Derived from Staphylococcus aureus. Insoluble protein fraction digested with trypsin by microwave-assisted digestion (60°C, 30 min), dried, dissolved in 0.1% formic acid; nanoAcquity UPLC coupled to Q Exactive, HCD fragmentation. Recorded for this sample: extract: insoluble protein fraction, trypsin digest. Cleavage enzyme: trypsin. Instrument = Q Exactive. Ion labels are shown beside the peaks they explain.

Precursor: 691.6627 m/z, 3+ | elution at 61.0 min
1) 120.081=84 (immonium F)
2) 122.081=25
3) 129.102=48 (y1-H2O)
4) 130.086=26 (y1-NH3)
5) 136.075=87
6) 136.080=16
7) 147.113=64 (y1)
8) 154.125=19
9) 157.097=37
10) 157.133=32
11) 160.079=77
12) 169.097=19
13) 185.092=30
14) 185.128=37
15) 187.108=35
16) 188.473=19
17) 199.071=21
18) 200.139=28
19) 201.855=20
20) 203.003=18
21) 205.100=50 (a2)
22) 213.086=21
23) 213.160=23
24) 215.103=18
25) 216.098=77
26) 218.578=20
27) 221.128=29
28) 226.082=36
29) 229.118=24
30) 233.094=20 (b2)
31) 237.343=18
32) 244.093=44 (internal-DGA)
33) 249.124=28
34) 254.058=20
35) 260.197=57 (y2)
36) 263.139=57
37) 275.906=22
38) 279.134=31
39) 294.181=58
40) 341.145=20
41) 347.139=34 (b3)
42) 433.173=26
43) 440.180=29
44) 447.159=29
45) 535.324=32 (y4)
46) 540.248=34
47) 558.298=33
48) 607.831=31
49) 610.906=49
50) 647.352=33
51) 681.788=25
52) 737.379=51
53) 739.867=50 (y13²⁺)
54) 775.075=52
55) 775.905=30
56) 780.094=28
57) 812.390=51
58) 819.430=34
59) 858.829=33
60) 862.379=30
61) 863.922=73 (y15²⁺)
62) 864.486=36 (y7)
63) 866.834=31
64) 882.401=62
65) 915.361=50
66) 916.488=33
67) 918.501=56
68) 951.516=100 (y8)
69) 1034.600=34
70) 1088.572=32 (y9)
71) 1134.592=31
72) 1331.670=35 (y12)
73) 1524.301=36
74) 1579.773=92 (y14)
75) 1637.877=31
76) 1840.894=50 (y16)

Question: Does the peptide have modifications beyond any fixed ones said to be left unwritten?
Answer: No reportable modification.

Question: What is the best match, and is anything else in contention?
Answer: MTNFTFDGAHSSLEFQIK, probability 0.99

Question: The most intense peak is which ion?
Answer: That's y8 at m/z 951.516, in other words the last 8 residues (SSLEFQIK), charge 1+.

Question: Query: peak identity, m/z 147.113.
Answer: That peak, m/z 147.113, is y1: the last residue (K), charge 1+.

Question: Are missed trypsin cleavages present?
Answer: No.